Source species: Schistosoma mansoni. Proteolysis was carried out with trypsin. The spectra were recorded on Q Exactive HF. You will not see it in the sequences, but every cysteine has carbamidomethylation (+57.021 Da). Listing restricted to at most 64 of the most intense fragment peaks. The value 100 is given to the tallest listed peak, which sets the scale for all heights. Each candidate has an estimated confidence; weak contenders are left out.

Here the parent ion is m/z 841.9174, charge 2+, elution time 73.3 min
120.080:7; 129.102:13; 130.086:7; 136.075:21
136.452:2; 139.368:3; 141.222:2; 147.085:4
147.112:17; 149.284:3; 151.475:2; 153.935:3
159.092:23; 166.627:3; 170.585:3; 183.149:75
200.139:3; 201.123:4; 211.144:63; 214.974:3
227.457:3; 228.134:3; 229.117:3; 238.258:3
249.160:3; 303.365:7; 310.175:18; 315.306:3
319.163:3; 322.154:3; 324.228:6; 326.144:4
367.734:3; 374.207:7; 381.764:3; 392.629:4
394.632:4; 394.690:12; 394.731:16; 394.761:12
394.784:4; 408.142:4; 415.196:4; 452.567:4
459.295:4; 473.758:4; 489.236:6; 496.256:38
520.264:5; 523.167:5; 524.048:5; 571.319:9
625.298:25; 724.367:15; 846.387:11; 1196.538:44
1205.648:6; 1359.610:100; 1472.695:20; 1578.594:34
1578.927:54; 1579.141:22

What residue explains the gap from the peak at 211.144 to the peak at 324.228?
The distance between the peaks is 113.084, which fits the residue mass of leucine or isoleucine (L/I), 113.084.

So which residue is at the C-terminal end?
Lysine (K).

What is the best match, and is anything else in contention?
LPIYDEDIVEWYK
Probability correct: 99%

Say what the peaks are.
[(129.102, "y1-H2O"), (130.086, "y1-NH3"), (136.075, "imm. Y"), (147.112, "y1"), (159.092, "imm. W"), (183.149, "a2"), (201.123, "int. DI-CO"), (211.144, "b2"), (229.117, "int. DI"), (310.175, "y2"), (324.228, "b3"), (374.207, "int. PIY"), (408.142, "int. YDE"), (415.196, "int. VEW"), (489.236, "int. PIYD"), (496.256, "y3"), (523.167, "int. YDED"), (625.298, "y4"), (724.367, "y5"), (846.387, "b7"), (1196.538, "y9"), (1359.610, "y10"), (1472.695, "y11")]

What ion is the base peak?
Identity of m/z 1359.610: y10 - the last 10 residues (YDEDIVEWYK), charge 1+.

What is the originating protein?
Paramyosin (A0A3Q0KFC9), residues 130 to 142; number of other genes with the same peptide: 1.

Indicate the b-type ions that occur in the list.
b2, b3 and b7.

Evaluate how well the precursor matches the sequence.
Calc. m/z 841.9192, error -2.2 ppm.